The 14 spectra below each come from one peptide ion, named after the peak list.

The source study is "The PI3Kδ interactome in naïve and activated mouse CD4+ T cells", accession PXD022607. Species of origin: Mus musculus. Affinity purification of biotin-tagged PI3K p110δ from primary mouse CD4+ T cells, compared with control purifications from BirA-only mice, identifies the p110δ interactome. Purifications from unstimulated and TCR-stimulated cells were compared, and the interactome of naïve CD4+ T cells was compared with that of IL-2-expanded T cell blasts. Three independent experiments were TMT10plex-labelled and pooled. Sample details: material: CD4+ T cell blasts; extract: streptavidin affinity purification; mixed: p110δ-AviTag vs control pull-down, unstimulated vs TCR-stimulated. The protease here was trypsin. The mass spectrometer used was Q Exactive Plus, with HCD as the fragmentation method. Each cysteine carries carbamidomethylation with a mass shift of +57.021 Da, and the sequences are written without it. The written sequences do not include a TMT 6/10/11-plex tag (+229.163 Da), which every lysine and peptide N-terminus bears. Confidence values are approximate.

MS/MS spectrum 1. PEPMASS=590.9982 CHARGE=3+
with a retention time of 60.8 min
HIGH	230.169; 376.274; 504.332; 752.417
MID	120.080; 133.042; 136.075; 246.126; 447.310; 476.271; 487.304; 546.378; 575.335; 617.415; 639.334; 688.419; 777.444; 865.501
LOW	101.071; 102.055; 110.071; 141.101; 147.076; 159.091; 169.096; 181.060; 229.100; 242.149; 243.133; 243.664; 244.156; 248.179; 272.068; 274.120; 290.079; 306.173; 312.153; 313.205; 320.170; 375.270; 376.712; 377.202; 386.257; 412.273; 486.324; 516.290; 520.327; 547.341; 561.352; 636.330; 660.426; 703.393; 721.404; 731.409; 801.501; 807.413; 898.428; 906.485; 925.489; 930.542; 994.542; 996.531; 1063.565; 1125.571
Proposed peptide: M[Oxidation]VYLLECLQK - 99%
Mods: oxidation on M1 | Protein match: Probable ATP-dependent RNA helicase DDX41 (Ddx41, Q91VN6) | Residues the ladder does not order: none
Explained peaks:
m/z 376.274: y1
m/z 504.332: y2
m/z 617.415: y3
m/z 777.444: y4
m/z 906.485: y5
m/z 377.202: b1
m/z 476.271: b2
m/z 639.334: b3
m/z 752.417: b4
m/z 865.501: b5
m/z 994.542: b6
m/z 486.324: y2-H2O
m/z 487.304: y2-NH3
m/z 244.156: y2-NH3++
m/z 412.273: b2-CH4SO
m/z 575.335: b3-CH4SO
m/z 688.419: b4-CH4SO
m/z 801.501: b5-CH4SO
m/z 930.542: b6-CH4SO
m/z 242.149: int(LQ)
m/z 243.133: int(LE)
m/z 246.126: int(CL-CO)
m/z 272.068: int(EC-H2O)
m/z 274.120: int(CL)
m/z 290.079: int(EC)
m/z 101.071: Imm-Q
m/z 102.055: Imm-E
m/z 133.042: Imm-C(cam)
m/z 136.075: Imm-Y
m/z 230.169: tag ion

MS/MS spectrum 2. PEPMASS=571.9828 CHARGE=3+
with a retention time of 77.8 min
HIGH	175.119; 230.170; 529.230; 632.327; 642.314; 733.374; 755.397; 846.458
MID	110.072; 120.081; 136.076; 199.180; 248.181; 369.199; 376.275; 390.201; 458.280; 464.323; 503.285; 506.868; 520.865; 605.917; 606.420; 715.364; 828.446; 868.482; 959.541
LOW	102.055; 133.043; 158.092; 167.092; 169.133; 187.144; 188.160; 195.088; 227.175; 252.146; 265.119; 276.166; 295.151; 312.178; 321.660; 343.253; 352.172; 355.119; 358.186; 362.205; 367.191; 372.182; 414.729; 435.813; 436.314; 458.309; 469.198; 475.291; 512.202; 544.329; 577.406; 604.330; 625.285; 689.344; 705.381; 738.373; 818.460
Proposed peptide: CLETLLILCGHR - 99%
Mods: only the fixed ones | Protein match: GEM-interacting protein (Gmip, Q6PGG2) | Residues the ladder does not order: none
Explained peaks:
m/z 175.119: y1
m/z 312.178: y2
m/z 369.199: y3
m/z 529.230: y4
m/z 265.119: y4++
m/z 642.314: y5
m/z 321.660: y5++
m/z 755.397: y6
m/z 868.482: y7
m/z 390.201: b1
m/z 503.285: b2
m/z 632.327: b3
m/z 733.374: b4
m/z 846.458: b5
m/z 959.541: b6
m/z 158.092: y1-NH3
m/z 295.151: y2-NH3
m/z 352.172: y3-NH3
m/z 512.202: y4-NH3
m/z 625.285: y5-NH3
m/z 738.373: y6-NH3
m/z 715.364: b4-H2O
m/z 828.446: b5-H2O
m/z 362.205: a1
m/z 475.291: a2
m/z 604.330: a3
m/z 705.381: a4
m/z 818.460: a5
m/z 167.092: int(GH-CO)
m/z 195.088: int(GH)
m/z 199.180: int(LL-CO)
m/z 227.175: int(LL)
m/z 355.119: int(CGH)
m/z 102.055: Imm-E
m/z 110.072: Imm-H
m/z 133.043: Imm-C(cam)
m/z 230.170: tag ion

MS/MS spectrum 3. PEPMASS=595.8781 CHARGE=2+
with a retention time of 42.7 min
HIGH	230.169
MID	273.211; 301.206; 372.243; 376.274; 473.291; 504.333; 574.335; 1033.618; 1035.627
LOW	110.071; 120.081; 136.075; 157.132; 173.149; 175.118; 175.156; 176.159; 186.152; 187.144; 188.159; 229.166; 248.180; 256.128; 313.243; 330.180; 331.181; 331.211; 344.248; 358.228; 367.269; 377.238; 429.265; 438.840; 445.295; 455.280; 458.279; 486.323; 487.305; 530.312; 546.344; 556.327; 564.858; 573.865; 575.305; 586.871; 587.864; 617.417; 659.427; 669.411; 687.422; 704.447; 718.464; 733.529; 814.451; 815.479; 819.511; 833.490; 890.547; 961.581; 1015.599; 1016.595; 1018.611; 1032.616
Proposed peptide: AATTIQK - 99%
Mods: only the fixed ones | Protein match: Unconventional myosin-Va (Myo5a, Q99104) | Residues the ladder does not order: none
Explained peaks:
m/z 376.274: y1
m/z 504.333: y2
m/z 617.417: y3
m/z 718.464: y4
m/z 819.511: y5
m/z 890.547: y6
m/z 301.206: b1
m/z 372.243: b2
m/z 473.291: b3
m/z 574.335: b4
m/z 687.422: b5
m/z 815.479: b6
m/z 486.323: y2-H2O
m/z 487.305: y2-NH3
m/z 455.280: b3-H2O
m/z 556.327: b4-H2O
m/z 669.411: b5-H2O
m/z 273.211: a1
m/z 344.248: a2
m/z 445.295: a3
m/z 546.344: a4
m/z 659.427: a5
m/z 586.871: prec-H2O++
m/z 230.169: tag ion

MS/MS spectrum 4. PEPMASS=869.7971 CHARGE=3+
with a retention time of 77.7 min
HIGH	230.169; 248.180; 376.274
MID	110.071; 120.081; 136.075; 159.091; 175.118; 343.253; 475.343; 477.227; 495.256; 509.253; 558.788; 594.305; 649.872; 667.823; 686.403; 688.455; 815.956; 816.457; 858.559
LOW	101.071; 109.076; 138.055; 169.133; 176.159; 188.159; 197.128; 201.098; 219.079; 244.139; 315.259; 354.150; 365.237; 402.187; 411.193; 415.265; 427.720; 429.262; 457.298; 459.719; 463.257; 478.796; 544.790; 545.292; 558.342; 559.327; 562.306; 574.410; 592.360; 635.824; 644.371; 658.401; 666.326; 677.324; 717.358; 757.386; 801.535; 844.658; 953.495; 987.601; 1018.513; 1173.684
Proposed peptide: LRNPFVINDLNM[Oxidation]QYLIQDR - 90%
Mods: oxidation on M12 | Protein match: Inositol hexakisphosphate and diphosphoinositol-pentakisphosphate kinase 2 (Ppip5k2, Q6ZQB6) | Residues the ladder does not order: R2-F5, I7-N8, L10-Y14, L15-D18
Explained peaks:
m/z 175.118: y1
m/z 644.371: y5
m/z 343.253: b1
m/z 429.262: b5++
m/z 478.796: b6++
m/z 592.360: b8++
m/z 649.872: b9++
m/z 315.259: a1
m/z 101.071: Imm-Q
m/z 120.081: Imm-F
m/z 136.075: Imm-Y
m/z 230.169: tag ion

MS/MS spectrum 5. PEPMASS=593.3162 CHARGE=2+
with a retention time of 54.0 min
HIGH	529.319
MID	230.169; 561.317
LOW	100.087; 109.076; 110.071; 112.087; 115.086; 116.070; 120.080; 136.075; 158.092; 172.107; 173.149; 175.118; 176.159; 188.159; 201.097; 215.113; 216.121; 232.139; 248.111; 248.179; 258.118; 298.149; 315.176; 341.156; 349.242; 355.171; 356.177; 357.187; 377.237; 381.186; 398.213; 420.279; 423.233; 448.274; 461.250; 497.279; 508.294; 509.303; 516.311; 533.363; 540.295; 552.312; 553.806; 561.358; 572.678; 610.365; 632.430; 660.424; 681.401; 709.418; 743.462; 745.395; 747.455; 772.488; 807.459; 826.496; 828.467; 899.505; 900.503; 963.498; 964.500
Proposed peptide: FAIVM[Oxidation]M[Oxidation]GR - 99%
Mods: oxidation on M5 and oxidation on M6 | Protein match: Ubiquitin carboxyl-terminal hydrolase 7 (Usp7, Q6A4J8) | Residues the ladder does not order: none
Explained peaks:
m/z 175.118: y1
m/z 232.139: y2
m/z 377.237: b1
m/z 448.274: b2
m/z 561.358: b3
m/z 660.424: b4
m/z 807.459: b5
m/z 158.092: y1-NH3
m/z 215.113: y2-NH3
m/z 315.176: y3-CH4SO
m/z 745.395: y7-CH4SO
m/z 743.462: b5-CH4SO
m/z 349.242: a1
m/z 420.279: a2
m/z 533.363: a3
m/z 632.430: a4
m/z 561.317: prec-CH4SO++
m/z 112.087: Imm-R-NH3
m/z 120.080: Imm-F
m/z 230.169: tag ion

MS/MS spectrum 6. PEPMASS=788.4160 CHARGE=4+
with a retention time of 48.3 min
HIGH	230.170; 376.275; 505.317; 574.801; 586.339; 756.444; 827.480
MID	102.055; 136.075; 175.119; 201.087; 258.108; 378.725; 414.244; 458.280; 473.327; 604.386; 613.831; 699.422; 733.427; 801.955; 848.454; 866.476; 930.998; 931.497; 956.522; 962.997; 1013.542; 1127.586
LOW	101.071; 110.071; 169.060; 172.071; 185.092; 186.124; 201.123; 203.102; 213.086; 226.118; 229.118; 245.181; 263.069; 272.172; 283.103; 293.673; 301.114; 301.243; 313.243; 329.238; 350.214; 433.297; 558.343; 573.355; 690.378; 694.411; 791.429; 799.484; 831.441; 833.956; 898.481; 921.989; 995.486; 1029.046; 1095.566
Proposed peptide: VEQLGAEGNVEESQKVM[Oxidation]DEVEK - 99%
Mods: oxidation on M17 | Protein match: Putative RNA-binding protein Luc7-like 2 (Luc7l2, Q7TNC4) | Residues the ladder does not order: S13-K15
Explained peaks:
m/z 376.275: y1
m/z 505.317: y2
m/z 604.386: y3
m/z 733.427: y4
m/z 848.454: y5
m/z 995.486: y6
m/z 833.956: y10++
m/z 898.481: y11++
m/z 962.997: y12++
m/z 329.238: b1
m/z 458.280: b2
m/z 586.339: b3
m/z 699.422: b4
m/z 756.444: b5
m/z 827.480: b6
m/z 956.522: b7
m/z 1013.542: b8
m/z 1127.586: b9
m/z 1029.046: b15++
m/z 931.497: y6-CH4SO
m/z 801.955: y10-CH4SO++
m/z 866.476: y11-CH4SO++
m/z 930.998: y12-CH4SO++
m/z 301.243: a1
m/z 558.343: a3
m/z 799.484: a6
m/z 172.071: int(GN)
m/z 201.087: int(AE)
m/z 201.123: int(VE-CO)
m/z 229.118: int(VE)
m/z 258.108: int(EQ)
m/z 263.069: int(M[Oxidation]D)
m/z 283.103: int(EGN-H2O)
m/z 301.114: int(EGN)
m/z 573.355: int(SQK)
m/z 101.071: Imm-Q
m/z 102.055: Imm-E
m/z 230.170: tag ion

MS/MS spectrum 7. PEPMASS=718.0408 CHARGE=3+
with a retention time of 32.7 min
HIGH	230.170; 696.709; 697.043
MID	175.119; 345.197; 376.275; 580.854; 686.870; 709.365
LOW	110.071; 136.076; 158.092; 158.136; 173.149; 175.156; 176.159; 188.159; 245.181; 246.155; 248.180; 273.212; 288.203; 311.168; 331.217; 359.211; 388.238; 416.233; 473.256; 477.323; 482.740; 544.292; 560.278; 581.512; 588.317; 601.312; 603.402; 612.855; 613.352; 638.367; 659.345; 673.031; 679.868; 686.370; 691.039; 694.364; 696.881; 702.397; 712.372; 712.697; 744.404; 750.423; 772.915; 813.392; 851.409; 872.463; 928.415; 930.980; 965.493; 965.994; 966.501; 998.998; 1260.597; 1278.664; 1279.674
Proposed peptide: DAQGPDDTKM[Oxidation]NEK - 90%
Mods: oxidation on M10 | Protein match: Sister chromatid cohesion protein PDS5 homolog B (Pds5b, Q4VA53) | Residues the ladder does not order: P5-D6, T8-E12
Explained peaks:
m/z 376.275: y1
m/z 612.855: y6++
m/z 345.197: b1
m/z 416.233: b2
m/z 544.292: b3
m/z 601.312: b4
m/z 813.392: b6
m/z 928.415: b7
m/z 702.397: y4-CH4SO
m/z 580.854: y6-CH4SO++
m/z 388.238: a2
m/z 696.709: prec-CH4SO+++
m/z 712.372: prec-NH3+++
m/z 230.170: tag ion
m/z 613.352: y6++ M+1
m/z 697.043: prec-CH4SO+++ M+1

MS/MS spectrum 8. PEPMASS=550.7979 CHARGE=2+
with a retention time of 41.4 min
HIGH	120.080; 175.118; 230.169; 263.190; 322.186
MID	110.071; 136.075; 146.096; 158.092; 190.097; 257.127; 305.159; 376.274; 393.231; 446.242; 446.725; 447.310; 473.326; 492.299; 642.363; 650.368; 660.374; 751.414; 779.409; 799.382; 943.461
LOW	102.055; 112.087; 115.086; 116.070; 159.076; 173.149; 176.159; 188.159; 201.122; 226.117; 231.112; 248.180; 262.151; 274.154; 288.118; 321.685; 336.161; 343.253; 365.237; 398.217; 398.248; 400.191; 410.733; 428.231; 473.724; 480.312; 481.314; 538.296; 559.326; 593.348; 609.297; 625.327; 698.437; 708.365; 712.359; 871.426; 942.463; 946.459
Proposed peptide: YVTGEFR - 99%
Mods: only the fixed ones | Protein match: Serine/threonine-protein kinase RIO1 (Riok1, Q922Q2) | Residues the ladder does not order: none
Explained peaks:
m/z 175.118: y1
m/z 322.186: y2
m/z 609.297: y5
m/z 708.365: y6
m/z 393.231: b1
m/z 492.299: b2
m/z 593.348: b3
m/z 650.368: b4
m/z 779.409: b5
m/z 158.092: y1-NH3
m/z 305.159: y2-NH3
m/z 365.237: a1
m/z 751.414: a5
m/z 288.118: int(TGE)
m/z 102.055: Imm-E
m/z 112.087: Imm-R-NH3
m/z 120.080: Imm-F
m/z 136.075: Imm-Y
m/z 230.169: tag ion

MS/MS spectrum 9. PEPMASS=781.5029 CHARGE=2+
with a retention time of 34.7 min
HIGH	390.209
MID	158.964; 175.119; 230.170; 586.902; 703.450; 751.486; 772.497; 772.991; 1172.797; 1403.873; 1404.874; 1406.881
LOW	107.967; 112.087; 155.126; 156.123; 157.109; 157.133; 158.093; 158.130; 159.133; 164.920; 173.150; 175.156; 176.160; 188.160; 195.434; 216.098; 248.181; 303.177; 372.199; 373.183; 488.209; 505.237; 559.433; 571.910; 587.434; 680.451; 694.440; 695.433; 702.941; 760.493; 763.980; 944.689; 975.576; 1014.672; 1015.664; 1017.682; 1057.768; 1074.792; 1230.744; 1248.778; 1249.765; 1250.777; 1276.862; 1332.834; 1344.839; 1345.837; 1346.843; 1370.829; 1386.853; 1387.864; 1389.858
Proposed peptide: KKIDSQR - 98%
Mods: only the fixed ones | Residues the ladder does not order: none
Explained peaks:
m/z 175.119: y1
m/z 303.177: y2
m/z 390.209: y3
m/z 505.237: y4
m/z 975.576: y6
m/z 587.434: b1
m/z 944.689: b2
m/z 1057.768: b3
m/z 1172.797: b4
m/z 586.902: b4++
m/z 157.109: y1-H2O
m/z 158.093: y1-NH3
m/z 372.199: y3-H2O
m/z 373.183: y3-NH3
m/z 488.209: y4-NH3
m/z 559.433: a1
m/z 772.497: prec-H2O++
m/z 772.991: prec-NH3++
m/z 216.098: int(SQ)
m/z 112.087: Imm-R-NH3
m/z 230.170: tag ion

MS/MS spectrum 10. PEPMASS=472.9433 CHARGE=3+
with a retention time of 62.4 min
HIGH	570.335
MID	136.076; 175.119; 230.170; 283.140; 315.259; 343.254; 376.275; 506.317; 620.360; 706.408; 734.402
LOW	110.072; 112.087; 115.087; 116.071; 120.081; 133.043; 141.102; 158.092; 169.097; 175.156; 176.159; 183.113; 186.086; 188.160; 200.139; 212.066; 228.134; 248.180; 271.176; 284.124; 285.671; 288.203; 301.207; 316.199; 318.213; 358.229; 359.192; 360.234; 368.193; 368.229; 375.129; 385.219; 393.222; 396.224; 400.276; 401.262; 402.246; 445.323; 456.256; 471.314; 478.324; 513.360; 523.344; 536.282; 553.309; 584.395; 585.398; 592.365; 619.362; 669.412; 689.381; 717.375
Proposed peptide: IYNNIPANLR - 99%
Mods: only the fixed ones | Protein match: ATP-dependent clpX-like chaperone, mitochondrial (Clpx, Q9JHS4) | Residues the ladder does not order: P6-A7
Explained peaks:
m/z 175.119: y1
m/z 288.203: y2
m/z 402.246: y3
m/z 570.335: y5
m/z 285.671: y5++
m/z 456.256: y8++
m/z 343.254: b1
m/z 506.317: b2
m/z 620.360: b3
m/z 734.402: b4
m/z 158.092: y1-NH3
m/z 271.176: y2-NH3
m/z 385.219: y3-NH3
m/z 553.309: y5-NH3
m/z 717.375: b4-NH3
m/z 315.259: a1
m/z 478.324: a2
m/z 592.365: a3
m/z 706.408: a4
m/z 141.102: int(PA-CO)
m/z 169.097: int(PA)
m/z 186.086: int(AN)
m/z 200.139: int(NI-CO)
m/z 228.134: int(NI)
m/z 283.140: int(PAN)
m/z 396.224: int(NIPA)
m/z 112.087: Imm-R-NH3
m/z 136.076: Imm-Y
m/z 230.170: tag ion

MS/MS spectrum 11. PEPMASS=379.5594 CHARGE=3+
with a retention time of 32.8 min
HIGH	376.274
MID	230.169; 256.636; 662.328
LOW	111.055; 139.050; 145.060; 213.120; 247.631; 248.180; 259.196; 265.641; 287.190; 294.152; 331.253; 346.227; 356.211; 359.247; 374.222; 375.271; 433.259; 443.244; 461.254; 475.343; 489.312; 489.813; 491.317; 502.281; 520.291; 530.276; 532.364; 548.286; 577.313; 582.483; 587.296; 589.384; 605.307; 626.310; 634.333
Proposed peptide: GSSSGGVK - 99%
Mods: only the fixed ones | Protein match: Keratin, type II cytoskeletal 1 (KRT1, P04264) | Residues the ladder does not order: none
Explained peaks:
m/z 376.274: y1
m/z 475.343: y2
m/z 532.364: y3
m/z 589.384: y4
m/z 287.190: b1
m/z 374.222: b2
m/z 461.254: b3
m/z 548.286: b4
m/z 605.307: b5
m/z 662.328: b6
m/z 359.247: y1-NH3
m/z 356.211: b2-H2O
m/z 443.244: b3-H2O
m/z 530.276: b4-H2O
m/z 587.296: b5-H2O
m/z 259.196: a1
m/z 346.227: a2
m/z 433.259: a3
m/z 520.291: a4
m/z 577.313: a5
m/z 634.333: a6
m/z 145.060: int(SG)
m/z 230.169: tag ion

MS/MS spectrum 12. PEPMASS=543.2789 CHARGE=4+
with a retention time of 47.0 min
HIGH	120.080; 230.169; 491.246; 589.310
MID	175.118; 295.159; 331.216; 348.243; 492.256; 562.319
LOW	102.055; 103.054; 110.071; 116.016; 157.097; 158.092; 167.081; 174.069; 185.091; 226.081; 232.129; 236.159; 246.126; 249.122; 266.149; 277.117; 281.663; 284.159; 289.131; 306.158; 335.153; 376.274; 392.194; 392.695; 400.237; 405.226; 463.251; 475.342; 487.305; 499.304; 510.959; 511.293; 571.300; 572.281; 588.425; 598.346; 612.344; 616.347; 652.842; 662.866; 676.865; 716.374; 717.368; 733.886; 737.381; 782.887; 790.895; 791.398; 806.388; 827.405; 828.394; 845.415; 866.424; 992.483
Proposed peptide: TCVFEKENDPSVMR - 99%
Mods: only the fixed ones | Protein match: Acetyl-CoA carboxylase 1 (Acaca, Q5SWU9) | Residues the ladder does not order: none
Explained peaks:
m/z 175.118: y1
m/z 306.158: y2
m/z 405.226: y3
m/z 492.256: y4
m/z 589.310: y5
m/z 295.159: y5++
m/z 652.842: y9++
m/z 717.368: y10++
m/z 790.895: y11++
m/z 331.216: b1
m/z 491.246: b2
m/z 737.381: b4
m/z 866.424: b5
m/z 612.344: b6++
m/z 676.865: b7++
m/z 733.886: b8++
m/z 791.398: b9++
m/z 158.092: y1-NH3
m/z 289.131: y2-NH3
m/z 571.300: y5-H2O
m/z 572.281: y5-NH3
m/z 782.887: b9-NH3++
m/z 463.251: a2
m/z 562.319: a3
m/z 157.097: int(PS-CO)
m/z 167.081: int(PS-H2O)
m/z 185.091: int(PS)
m/z 249.122: int(FE-CO)
m/z 266.149: int(PSV-H2O)
m/z 277.117: int(FE)
m/z 284.159: int(PSV)
m/z 487.305: int(EK)
m/z 616.347: int(EKE)
m/z 716.374: int(KEND)
m/z 102.055: Imm-E
m/z 120.080: Imm-F
m/z 230.169: tag ion

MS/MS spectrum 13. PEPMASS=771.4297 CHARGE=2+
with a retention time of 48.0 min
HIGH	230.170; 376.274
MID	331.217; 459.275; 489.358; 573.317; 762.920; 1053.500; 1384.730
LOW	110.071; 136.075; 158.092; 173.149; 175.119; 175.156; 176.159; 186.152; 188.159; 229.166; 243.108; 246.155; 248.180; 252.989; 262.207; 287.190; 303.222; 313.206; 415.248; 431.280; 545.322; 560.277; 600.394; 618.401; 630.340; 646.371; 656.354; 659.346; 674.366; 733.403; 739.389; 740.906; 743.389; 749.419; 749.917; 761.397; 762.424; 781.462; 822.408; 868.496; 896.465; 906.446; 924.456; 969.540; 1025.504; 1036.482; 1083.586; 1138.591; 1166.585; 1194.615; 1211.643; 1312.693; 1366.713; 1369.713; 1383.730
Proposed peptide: TQNTSYEIK - 99%
Mods: only the fixed ones | Residues the ladder does not order: none
Explained peaks:
m/z 376.274: y1
m/z 489.358: y2
m/z 618.401: y3
m/z 781.462: y4
m/z 868.496: y5
m/z 969.540: y6
m/z 1083.586: y7
m/z 1211.643: y8
m/z 331.217: b1
m/z 459.275: b2
m/z 573.317: b3
m/z 674.366: b4
m/z 761.397: b5
m/z 924.456: b6
m/z 1053.500: b7
m/z 1166.585: b8
m/z 600.394: y3-H2O
m/z 1194.615: y8-NH3
m/z 656.354: b4-H2O
m/z 743.389: b5-H2O
m/z 906.446: b6-H2O
m/z 1036.482: b7-NH3
m/z 303.222: a1
m/z 431.280: a2
m/z 545.322: a3
m/z 646.371: a4
m/z 733.403: a5
m/z 896.465: a6
m/z 1025.504: a7
m/z 1138.591: a8
m/z 762.424: prec-H2O++
m/z 762.920: prec-NH3++
m/z 243.108: int(QN)
m/z 136.075: Imm-Y
m/z 230.170: tag ion

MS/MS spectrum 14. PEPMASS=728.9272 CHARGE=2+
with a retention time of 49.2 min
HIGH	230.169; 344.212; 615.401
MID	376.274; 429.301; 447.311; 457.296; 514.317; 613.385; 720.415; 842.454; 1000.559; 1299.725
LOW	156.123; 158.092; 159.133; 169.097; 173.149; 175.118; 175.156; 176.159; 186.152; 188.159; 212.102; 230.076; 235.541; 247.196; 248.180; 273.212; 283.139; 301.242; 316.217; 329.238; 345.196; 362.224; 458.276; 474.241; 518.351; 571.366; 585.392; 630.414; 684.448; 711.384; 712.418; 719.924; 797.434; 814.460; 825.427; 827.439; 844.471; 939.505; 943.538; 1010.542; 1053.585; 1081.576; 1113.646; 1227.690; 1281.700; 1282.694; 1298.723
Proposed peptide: NIGVDNPAAK - 99%
Mods: only the fixed ones | Protein match: T-complex protein 1 subunit beta (Cct2, P80314) | Residues the ladder does not order: D5-N6
Explained peaks:
m/z 376.274: y1
m/z 447.311: y2
m/z 518.351: y3
m/z 615.401: y4
m/z 844.471: y6
m/z 943.538: y7
m/z 1000.559: y8
m/z 1113.646: y9
m/z 344.212: b1
m/z 457.296: b2
m/z 514.317: b3
m/z 613.385: b4
m/z 842.454: b6
m/z 939.505: b7
m/z 1010.542: b8
m/z 1081.576: b9
m/z 712.418: y5-NH3
m/z 827.439: y6-NH3
m/z 711.384: b5-NH3
m/z 825.427: b6-NH3
m/z 316.217: a1
m/z 429.301: a2
m/z 585.392: a4
m/z 814.460: a6
m/z 1053.585: a9
m/z 719.924: prec-H2O++
m/z 720.415: prec-NH3++
m/z 169.097: int(PA)
m/z 212.102: int(NP)
m/z 230.076: int(DN)
m/z 283.139: int(NPA)
m/z 230.169: tag ion